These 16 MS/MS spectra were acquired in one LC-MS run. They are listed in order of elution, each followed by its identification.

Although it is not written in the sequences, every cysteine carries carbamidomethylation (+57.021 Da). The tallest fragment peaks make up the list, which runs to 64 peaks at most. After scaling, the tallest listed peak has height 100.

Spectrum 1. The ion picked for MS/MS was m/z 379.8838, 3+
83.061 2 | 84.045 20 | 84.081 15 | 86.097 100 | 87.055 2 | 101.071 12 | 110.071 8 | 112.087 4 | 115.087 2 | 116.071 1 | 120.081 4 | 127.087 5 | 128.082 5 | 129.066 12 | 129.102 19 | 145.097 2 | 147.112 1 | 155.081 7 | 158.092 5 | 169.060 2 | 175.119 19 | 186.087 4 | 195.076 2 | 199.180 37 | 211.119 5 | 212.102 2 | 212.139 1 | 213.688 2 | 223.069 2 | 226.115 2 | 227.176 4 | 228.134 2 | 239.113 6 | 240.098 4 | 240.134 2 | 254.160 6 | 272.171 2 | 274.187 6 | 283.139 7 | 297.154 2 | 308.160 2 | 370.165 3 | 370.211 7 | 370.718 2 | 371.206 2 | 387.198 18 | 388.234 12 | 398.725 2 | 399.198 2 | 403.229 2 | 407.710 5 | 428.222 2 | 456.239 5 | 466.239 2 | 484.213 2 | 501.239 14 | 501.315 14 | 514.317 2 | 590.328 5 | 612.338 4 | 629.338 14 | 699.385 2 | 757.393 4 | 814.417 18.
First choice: LLPGQKNPRD, 99%
Modifications: none
Calculated mass: 1136.6302 Da
Backbone bonds with an ion: 6 of 9
Observed mass: 1136.630 Da
Peak assignments:
86.097,L/I immonium
199.180,a2
84.045,Q-17 immonium
387.198,y3
814.417,y7
84.081,K-17 immonium
629.338,y5
501.239,y4
101.071,Q immonium
155.081,int PG
283.139,int PGQ
254.160,int PR
158.092,int GQ-28
407.710,y7(2+)
456.239,y8(2+)
127.087,int PG-28
112.087,R-17 immonium
186.087,int GQ
757.393,y6
227.176,b2
370.165,y3-17
484.213,y4-17
428.222,int GQKN
399.198,y7-17(2+)
371.206,int QKN
212.102,int NP
87.055,N immonium

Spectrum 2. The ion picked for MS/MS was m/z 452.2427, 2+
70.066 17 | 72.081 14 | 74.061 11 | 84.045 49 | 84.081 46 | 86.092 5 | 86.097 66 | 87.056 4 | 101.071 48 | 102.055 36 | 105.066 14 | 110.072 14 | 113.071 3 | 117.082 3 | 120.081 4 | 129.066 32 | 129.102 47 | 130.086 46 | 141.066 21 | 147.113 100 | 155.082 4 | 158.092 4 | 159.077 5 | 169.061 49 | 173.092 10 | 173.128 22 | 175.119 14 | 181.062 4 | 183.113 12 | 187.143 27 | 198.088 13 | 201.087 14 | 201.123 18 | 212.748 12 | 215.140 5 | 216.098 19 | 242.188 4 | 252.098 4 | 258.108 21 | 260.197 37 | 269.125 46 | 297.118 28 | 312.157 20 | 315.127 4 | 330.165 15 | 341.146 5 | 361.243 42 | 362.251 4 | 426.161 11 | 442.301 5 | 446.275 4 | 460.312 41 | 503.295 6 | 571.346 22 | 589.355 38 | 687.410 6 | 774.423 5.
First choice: EGGAEVTIK, 99%
Modifications: none
Calculated mass: 902.4709 Da
Backbone bonds with an ion: 5 of 8
Observed mass: 902.471 Da
Peak assignments:
147.113,y1
86.097,L/I immonium
84.045,E-18 immonium
169.061,b2-18
101.071,int GA-28
129.102,y1-18
84.081,K-17 immonium
130.086,y1-17
361.243,y3
460.312,y4
589.355,y5
260.197,y2
102.055,a1
129.066,int GA
297.118,b4-18
187.143,int TI-28
173.128,int VT-28
571.346,y5-18
258.108,int GAE
312.157,int EVT-18
216.098,a3
201.123,int VT
330.165,int EVT
72.081,V immonium
201.087,int AE
183.113,int VT-18
74.061,T immonium
426.161,b5-18
173.092,int AE-28
442.301,y4-18
159.077,a2
215.140,int TI
315.127,b4
242.188,y2-18

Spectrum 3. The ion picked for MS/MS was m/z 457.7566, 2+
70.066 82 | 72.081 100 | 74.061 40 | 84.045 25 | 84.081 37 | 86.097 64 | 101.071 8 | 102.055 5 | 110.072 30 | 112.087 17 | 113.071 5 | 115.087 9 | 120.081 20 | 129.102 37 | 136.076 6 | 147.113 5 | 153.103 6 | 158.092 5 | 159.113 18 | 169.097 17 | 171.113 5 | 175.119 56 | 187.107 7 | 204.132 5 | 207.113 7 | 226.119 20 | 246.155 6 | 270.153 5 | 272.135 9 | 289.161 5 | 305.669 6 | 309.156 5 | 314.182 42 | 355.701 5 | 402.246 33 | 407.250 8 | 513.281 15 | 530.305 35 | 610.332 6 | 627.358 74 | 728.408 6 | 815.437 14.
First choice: VSTPQLNR, 99%
Modifications: none
Calculated mass: 913.4981 Da
Backbone bonds with an ion: 7 of 7
Observed mass: 913.499 Da
Peak assignments:
72.081,V immonium
70.066,P immonium
627.358,y5
86.097,L/I immonium
175.119,y1
314.182,y5(2+)
74.061,T immonium
530.305,y4
402.246,y3
84.045,Q-17 immonium
226.119,int PQ
159.113,a2
112.087,R-17 immonium
169.097,b2-18
513.281,y4-17
815.437,y7
272.135,y2-17
101.071,Q immonium
187.107,b2
305.669,y5-17(2+)
728.408,y6
610.332,y5-17
158.092,y1-17
355.701,y6-18(2+)
289.161,y2

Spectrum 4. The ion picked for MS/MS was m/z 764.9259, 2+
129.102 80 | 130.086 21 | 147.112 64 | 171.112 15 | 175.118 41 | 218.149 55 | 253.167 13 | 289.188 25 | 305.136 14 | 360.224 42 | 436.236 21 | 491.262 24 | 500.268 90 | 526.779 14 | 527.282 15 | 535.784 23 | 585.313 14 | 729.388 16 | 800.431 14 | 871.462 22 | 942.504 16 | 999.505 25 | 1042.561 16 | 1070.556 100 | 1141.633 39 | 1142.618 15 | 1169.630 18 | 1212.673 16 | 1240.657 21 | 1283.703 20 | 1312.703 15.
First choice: LRDATTAAAAGAVAAAK, 99%
Modifications: none
Calculated mass: 1527.8369 Da
Backbone bonds with an ion: 10 of 16
Observed mass: 1527.837 Da
Peak assignments:
1070.556,b12
500.268,b11(2+)
129.102,y1-18
147.112,y1
218.149,y2
360.224,y4
1141.633,a13
289.188,y3
999.505,b11
491.262,b11-18(2+)
535.784,b12(2+)
871.462,b9
1240.657,b14
130.086,y1-17
436.236,b9(2+)
1169.630,b13
1042.561,a12
729.388,b7
1212.673,a14
942.504,b10
171.112,int AV
527.282,b12-18(2+) isotope
585.313,b13(2+)
526.779,b12-18(2+)
800.431,b8
253.167,b2-17

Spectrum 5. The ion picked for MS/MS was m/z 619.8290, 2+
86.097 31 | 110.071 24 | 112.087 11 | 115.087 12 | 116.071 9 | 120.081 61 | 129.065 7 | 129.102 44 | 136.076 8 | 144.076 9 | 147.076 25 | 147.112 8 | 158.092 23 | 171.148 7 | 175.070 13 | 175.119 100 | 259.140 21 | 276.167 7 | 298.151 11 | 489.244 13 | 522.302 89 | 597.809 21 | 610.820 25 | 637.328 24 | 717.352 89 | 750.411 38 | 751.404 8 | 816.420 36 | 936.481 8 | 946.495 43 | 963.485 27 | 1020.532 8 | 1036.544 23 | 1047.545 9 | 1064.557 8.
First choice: SSTGRLDVFTR, 99%
Modifications: none
Calculated mass: 1237.6415 Da
Backbone bonds with an ion: 7 of 10
Observed mass: 1237.643 Da
Peak assignments:
175.119,y1
522.302,y4
717.352,b7
120.081,F immonium
946.495,y8-17
750.411,y6
816.420,b8
86.097,L/I immonium
963.485,b9
610.820,p-18(2+)
147.076,a2
637.328,y5
158.092,y1-17
259.140,y2-17
489.244,b5
175.070,b2
112.087,R-17 immonium
1047.545,y9-17
276.167,y2

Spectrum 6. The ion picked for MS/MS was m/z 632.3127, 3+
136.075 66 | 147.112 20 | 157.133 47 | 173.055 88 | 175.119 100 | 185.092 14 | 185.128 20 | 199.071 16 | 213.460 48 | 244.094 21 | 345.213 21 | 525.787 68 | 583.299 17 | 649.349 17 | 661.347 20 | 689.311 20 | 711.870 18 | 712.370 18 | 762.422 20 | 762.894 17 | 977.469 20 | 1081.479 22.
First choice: DGAQTTGVDFSLEDKRR, 90%
Modifications: none
Calculated mass: 1893.9181 Da
Backbone bonds with an ion: 7 of 16
Observed mass: 1893.916 Da
Peak assignments:
175.119,y1
173.055,b2
525.787,y8(2+)
244.094,b3
661.347,y11(2+)
712.370,y12(2+) isotope
711.870,y12(2+)
583.299,y9(2+)

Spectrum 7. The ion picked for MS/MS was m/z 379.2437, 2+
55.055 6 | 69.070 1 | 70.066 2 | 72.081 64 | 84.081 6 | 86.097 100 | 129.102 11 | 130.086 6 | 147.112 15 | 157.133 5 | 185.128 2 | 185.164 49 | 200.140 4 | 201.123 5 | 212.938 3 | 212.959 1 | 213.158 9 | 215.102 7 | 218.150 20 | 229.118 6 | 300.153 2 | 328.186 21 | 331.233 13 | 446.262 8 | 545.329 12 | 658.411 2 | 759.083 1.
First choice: VIVDLAK, 99%
Modifications: none
Calculated mass: 756.4745 Da
Backbone bonds with an ion: 6 of 6
Observed mass: 756.473 Da
Peak assignments:
86.097,L/I immonium
72.081,V immonium
185.164,a2
328.186,int IVD
218.150,y2
147.112,y1
331.233,y3
545.329,y5
129.102,y1-18
213.158,b2
446.262,y4
215.102,int VD
229.118,int DL
84.081,K-17 immonium
130.086,y1-17
201.123,y2-17
157.133,int LA-28
200.140,y2-18
185.128,int LA
658.411,y6
300.153,int DLA

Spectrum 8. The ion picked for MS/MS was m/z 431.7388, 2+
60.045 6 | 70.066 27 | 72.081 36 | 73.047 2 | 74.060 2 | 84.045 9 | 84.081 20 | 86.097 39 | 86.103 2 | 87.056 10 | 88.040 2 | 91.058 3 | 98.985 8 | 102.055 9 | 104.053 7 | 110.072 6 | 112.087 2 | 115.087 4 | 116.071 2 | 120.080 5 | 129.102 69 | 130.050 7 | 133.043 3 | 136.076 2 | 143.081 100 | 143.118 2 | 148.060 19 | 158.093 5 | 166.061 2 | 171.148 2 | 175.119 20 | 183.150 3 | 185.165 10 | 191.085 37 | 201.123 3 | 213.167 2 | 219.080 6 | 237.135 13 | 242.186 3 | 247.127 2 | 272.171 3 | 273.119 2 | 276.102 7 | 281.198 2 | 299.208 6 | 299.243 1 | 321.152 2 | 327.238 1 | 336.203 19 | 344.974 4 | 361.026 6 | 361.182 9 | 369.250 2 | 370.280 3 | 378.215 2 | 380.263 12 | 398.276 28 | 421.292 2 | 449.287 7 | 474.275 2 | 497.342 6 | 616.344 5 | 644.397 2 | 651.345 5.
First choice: SMGLKVVE, 90%
Modifications: none
Calculated mass: 861.4630 Da
Backbone bonds with an ion: 4 of 7
Observed mass: 861.463 Da
Peak assignments:
86.097,L/I immonium
191.085,a2
72.081,V immonium
398.276,int GLKV
84.081,K-17 immonium
148.060,y1
102.055,E immonium
84.045,E-18 immonium
130.050,y1-18
104.053,M immonium
276.102,b3
299.208,int GLK
219.080,b2
60.045,a1
616.344,b6
247.127,y2
644.397,y6
327.238,int KVV

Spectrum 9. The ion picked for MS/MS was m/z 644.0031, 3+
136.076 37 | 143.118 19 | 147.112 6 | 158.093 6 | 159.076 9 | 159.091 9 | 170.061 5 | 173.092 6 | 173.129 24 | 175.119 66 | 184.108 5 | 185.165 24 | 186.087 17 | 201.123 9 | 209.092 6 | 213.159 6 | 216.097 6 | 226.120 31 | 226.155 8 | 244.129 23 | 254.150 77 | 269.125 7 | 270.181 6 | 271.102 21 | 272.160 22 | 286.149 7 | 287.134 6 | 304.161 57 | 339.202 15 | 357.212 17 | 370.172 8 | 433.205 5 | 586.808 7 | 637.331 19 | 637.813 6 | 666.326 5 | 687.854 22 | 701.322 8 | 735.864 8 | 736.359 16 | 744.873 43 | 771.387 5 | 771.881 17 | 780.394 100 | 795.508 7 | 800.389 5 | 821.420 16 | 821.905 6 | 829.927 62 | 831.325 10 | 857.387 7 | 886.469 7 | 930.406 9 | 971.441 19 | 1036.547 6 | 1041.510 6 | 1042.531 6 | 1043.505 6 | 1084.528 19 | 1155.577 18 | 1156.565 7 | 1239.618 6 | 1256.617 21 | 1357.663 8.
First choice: ASIVANTTALNGVREEER, 99%
Modifications: none
Calculated mass: 1928.9916 Da
Backbone bonds with an ion: 10 of 17
Observed mass: 1928.987 Da
Peak assignments:
780.394,y14(2+)
254.150,b3-18
175.119,y1
829.927,y15(2+)
304.161,y2
744.873,y13(2+)
173.129,int SI-28
185.165,int IV-28
272.160,b3
687.854,y12(2+)
1256.617,y11-17
637.331,y11(2+)
1084.528,y9-17
1155.577,y10-17
186.087,int AN
771.881,y14-17(2+)
821.420,y15-17(2+)
736.359,y13-17(2+)
159.076,b2
201.123,int SI
1357.663,y12-17
701.322,y5-17
735.864,y13-18(2+)
886.469,y16(2+)
286.149,y2-18
586.808,y10(2+)
213.159,int IV
216.097,int NT
173.092,int TA
158.093,y1-17
287.134,y2-17
800.389,y6-17
771.387,y14-18(2+)
433.205,y3

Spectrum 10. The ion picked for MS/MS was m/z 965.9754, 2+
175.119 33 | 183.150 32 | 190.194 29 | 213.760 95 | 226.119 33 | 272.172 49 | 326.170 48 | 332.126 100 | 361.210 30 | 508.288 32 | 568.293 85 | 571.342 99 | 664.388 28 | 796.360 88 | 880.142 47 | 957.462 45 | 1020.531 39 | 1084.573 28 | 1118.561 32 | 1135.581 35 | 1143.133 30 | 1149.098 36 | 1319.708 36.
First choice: AMEIVHDGAEVDRYVAR, 90%
Modifications: none
Calculated mass: 1929.9367 Da
Backbone bonds with an ion: 5 of 16
Observed mass: 1929.936 Da
Peak assignments:
332.126,b3
796.360,b7
568.293,y10(2+)
957.462,p-17(2+)
1135.581,y10
175.119,y1
1118.561,y10-17
508.288,y4
664.388,y5

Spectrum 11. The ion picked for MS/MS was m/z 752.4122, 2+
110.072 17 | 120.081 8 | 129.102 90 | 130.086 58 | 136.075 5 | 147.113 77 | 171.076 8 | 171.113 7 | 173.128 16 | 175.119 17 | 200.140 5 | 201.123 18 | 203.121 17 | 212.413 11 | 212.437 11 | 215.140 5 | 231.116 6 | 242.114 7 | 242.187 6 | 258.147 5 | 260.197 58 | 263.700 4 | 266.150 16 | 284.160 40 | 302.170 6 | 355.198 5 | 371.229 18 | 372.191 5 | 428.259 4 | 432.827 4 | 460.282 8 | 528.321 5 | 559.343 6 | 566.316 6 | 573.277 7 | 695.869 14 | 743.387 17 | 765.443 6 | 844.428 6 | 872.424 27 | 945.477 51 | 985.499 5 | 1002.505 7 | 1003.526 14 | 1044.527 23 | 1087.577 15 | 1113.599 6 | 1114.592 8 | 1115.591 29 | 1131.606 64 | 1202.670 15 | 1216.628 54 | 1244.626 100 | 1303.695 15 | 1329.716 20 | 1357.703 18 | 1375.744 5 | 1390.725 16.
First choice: ISTAPGRFDVAELK, 99%
Modifications: none
Calculated mass: 1502.8093 Da
Backbone bonds with an ion: 9 of 13
Observed mass: 1502.810 Da
Peak assignments:
1244.626,b12
129.102,y1-18
147.113,y1
1131.606,y10
260.197,y2
130.086,y1-17
1216.628,a12
945.477,b9
284.160,b3-18
1115.591,b11
1329.716,a13
1357.703,b13
201.123,b2
371.229,y3-18
1390.725,y13
173.128,a2
1202.670,y11
1303.695,y12
695.869,y13(2+)
1114.592,y10-17
460.282,y4
120.081,F immonium
171.113,int VA
573.277,int PGRFD
559.343,y5
242.187,y2-18
566.316,y10(2+)
1113.599,y10-18
302.170,b3
355.198,b4-18

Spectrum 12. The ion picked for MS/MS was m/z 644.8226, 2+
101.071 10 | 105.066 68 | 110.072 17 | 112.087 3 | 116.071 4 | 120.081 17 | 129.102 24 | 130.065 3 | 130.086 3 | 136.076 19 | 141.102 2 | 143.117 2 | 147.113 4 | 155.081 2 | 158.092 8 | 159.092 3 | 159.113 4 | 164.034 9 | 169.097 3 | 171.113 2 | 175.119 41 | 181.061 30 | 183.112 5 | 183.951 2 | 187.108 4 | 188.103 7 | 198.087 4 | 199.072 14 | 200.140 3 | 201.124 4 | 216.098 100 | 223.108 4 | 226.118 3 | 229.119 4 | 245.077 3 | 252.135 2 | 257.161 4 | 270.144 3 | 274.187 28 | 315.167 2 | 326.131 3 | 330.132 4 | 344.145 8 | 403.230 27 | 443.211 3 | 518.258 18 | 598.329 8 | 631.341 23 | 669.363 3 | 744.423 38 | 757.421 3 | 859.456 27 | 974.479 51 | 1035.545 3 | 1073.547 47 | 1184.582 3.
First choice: SQVDDLLDEVR, 99%
Modifications: none
Calculated mass: 1287.6307 Da
Backbone bonds with an ion: 9 of 10
Observed mass: 1287.631 Da
Peak assignments:
216.098,b2
974.479,y8
1073.547,y9
175.119,y1
744.423,y6
274.187,y2
403.230,y3
859.456,y7
631.341,y5
518.258,y4
199.072,b2-17
101.071,Q immonium
344.145,int DDL
158.092,y1-17
188.103,a2
330.132,int VDD
201.124,int DL-28
229.119,int DL
198.087,b2-18
257.161,y2-17
1184.582,y10-17
112.087,R-17 immonium
443.211,int VDDL
245.077,int DE
315.167,b3

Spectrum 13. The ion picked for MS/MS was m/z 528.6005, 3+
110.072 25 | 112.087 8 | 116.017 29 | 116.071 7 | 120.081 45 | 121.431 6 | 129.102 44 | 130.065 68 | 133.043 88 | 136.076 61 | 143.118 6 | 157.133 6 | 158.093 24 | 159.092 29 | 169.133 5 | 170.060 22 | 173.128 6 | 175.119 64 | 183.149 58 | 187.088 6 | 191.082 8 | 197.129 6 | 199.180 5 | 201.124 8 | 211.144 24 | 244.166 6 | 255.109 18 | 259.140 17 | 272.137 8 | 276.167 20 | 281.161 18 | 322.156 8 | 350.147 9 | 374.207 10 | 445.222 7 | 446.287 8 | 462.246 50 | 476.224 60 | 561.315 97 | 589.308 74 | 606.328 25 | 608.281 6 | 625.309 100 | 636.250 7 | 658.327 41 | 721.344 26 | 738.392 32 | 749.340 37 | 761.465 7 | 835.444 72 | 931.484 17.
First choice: DRFGICPLYWTR, 99%
Modifications: only the fixed ones
Calculated mass: 1582.7715 Da
Backbone bonds with an ion: 9 of 11
Observed mass: 1582.780 Da
Peak assignments:
625.309,y4
561.315,a5
133.043,C(cam) immonium
589.308,b5
835.444,y6
175.119,y1
136.076,Y immonium
476.224,b4
183.149,int PL-28
462.246,y3
120.081,F immonium
749.340,b6
738.392,y5
159.092,W immonium
721.344,a6
158.093,y1-17
211.144,int PL
276.167,y2
255.109,b2-17
259.140,y2-17
374.207,int PLY
350.147,int YW
112.087,R-17 immonium
272.137,b2
322.156,int YW-28
445.222,y3-17
608.281,y4-17

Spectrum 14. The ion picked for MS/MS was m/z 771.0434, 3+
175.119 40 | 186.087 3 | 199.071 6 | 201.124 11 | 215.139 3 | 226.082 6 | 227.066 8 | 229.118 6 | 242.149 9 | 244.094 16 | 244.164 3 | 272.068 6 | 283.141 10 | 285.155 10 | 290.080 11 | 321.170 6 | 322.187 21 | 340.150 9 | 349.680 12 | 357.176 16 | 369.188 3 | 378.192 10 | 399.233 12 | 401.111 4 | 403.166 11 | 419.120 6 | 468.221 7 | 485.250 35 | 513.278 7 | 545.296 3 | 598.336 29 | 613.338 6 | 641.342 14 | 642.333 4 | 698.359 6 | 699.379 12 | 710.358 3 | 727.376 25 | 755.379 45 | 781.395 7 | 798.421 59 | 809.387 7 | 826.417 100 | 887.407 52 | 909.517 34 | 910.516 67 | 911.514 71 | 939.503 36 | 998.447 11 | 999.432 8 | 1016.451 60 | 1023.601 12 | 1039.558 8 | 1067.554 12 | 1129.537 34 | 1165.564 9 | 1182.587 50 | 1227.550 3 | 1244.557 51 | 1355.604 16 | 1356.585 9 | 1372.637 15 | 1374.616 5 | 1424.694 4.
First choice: RIEGGQGGAIQDIECELYFR, 99%
Modifications: only the fixed ones
Calculated mass: 2310.1063 Da
Backbone bonds with an ion: 16 of 19
Observed mass: 2310.108 Da
Peak assignments:
826.417,b9
1016.451,y7
798.421,a9
887.407,y6
1244.557,y9
1182.587,b12
755.379,b8
175.119,y1
939.503,b10
485.250,y3
1129.537,y8
598.336,y4
727.376,y5
322.187,y2
357.176,int IQD
1355.604,y10-17
244.094,int QD
1372.637,y10
641.342,b6
349.680,b7(2+)
1067.554,b11
399.233,b3
201.124,int DI-28
998.447,y7-18
290.080,int EC
403.166,int IEC
378.192,b8(2+)
242.149,int IQ
1165.564,b12-17
999.432,y7-17
1039.558,a11
809.387,b9-17
513.278,b5
468.221,y3-17
613.338,a6
419.120,int ECE
229.118,int DI
321.170,b6(2+)
272.068,int EC-18
698.359,b7
401.111,int ECE-18
1424.694,b14
186.087,int GQ
710.358,y5-17
1227.550,y9-17
369.188,b8-18(2+)

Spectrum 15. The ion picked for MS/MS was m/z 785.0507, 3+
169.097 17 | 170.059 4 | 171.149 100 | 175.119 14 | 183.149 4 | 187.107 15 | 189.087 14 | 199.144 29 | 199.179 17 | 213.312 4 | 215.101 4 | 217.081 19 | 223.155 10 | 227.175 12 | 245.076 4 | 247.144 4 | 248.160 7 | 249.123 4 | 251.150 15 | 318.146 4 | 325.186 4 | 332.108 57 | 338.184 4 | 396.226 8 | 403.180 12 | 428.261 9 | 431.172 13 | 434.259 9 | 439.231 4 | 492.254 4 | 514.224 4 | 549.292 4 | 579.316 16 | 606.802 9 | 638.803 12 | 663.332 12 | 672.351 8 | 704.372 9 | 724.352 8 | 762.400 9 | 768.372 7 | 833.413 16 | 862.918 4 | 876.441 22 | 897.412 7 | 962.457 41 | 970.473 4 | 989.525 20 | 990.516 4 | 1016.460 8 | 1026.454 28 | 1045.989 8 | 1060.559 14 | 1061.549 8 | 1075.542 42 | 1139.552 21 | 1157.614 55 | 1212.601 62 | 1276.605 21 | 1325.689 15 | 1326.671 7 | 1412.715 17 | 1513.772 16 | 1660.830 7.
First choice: VVSEDVFTSIHIEEFEVM(ox)AR, 90%
Modifications: oxidation on M18
Calculated mass: 2352.1308 Da
Backbone bonds with an ion: 8 of 19
Observed mass: 2352.130 Da
Peak assignments:
171.149,a2
1212.601,y10-64
332.108,int SED
1075.542,y9-64
962.457,y8-64
199.144,b2
1026.454,y8
1276.605,y10
1412.715,y12-64
833.413,y7-64
1513.772,y13-64
1325.689,y11-64
175.119,y1
638.803,y10(2+)
606.802,y10-64(2+)
704.372,y6-64
428.261,y4-64
897.412,y7
1660.830,y14-64
768.372,y6
318.146,int VM(ox)A
492.254,y4
862.918,y14(2+)
338.184,int SIH
439.231,int TSIH

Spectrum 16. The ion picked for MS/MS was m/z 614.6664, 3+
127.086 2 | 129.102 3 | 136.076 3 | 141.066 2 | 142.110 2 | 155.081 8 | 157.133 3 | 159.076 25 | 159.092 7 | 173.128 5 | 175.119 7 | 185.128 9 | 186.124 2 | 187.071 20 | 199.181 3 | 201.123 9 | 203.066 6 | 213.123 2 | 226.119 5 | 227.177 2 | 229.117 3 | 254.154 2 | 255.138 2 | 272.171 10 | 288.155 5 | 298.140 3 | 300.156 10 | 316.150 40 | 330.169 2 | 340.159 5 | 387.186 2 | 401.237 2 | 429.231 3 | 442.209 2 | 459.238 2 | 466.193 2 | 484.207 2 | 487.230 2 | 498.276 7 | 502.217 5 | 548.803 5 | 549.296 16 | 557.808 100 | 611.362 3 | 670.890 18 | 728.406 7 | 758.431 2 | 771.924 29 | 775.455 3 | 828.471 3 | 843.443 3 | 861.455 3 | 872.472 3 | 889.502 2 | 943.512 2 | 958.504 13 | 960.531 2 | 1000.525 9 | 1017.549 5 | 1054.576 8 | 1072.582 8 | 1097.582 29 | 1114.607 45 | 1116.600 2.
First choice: DAISDLIPGANFISRPR, 99%
Modifications: none
Calculated mass: 1840.9795 Da
Backbone bonds with an ion: 11 of 16
Observed mass: 1840.977 Da
Peak assignments:
557.808,y10(2+)
1114.607,y10
316.150,int ISD
1097.582,y10-17
771.924,y14(2+)
159.076,a2
187.071,b2
670.890,y12(2+)
549.296,y10-17(2+)
272.171,y2
300.156,b3
185.128,int AI
1000.525,y9-17
201.123,int IS
155.081,int PG
728.406,y13(2+)
175.119,y1
498.276,y4-17
203.066,int SD
548.803,y10-18(2+)
173.128,int IS-28
340.159,int PGAN
226.119,int PGA
502.217,b5
1017.549,y9
611.362,y5-17
229.117,int DL
298.140,int ISD-18
199.181,int LI-28
828.471,y15(2+)
872.472,y7-17
775.455,y6
157.133,int AI-28
429.231,int ISDL
758.431,y6-17
960.531,y8
943.512,y8-17
127.086,int PG-28
889.502,y7
484.207,b5-18
227.177,int LI
487.230,int PGANF
387.186,b4

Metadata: This sample is of Hyphomicrobium sp. MC8b origin. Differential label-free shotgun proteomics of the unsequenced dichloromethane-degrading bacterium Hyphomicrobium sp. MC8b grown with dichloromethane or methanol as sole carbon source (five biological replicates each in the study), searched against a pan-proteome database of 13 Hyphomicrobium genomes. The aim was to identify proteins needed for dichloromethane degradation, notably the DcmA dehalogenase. Cell pellets lysed in LDS buffer with bead beating; short SDS-PAGE, single gel band in-gel trypsin digestion; nanoLC C18 90-min gradient on Q Exactive HF, Top20 data-dependent HCD, label-free quantification. Experimental condition: strain: MC8b; material: cells; medium: mineral minimal medium; time: exponential phase; genome: PRJEB40967. The digesting enzyme was trypsin. Analysis was carried out on Q Exactive HF.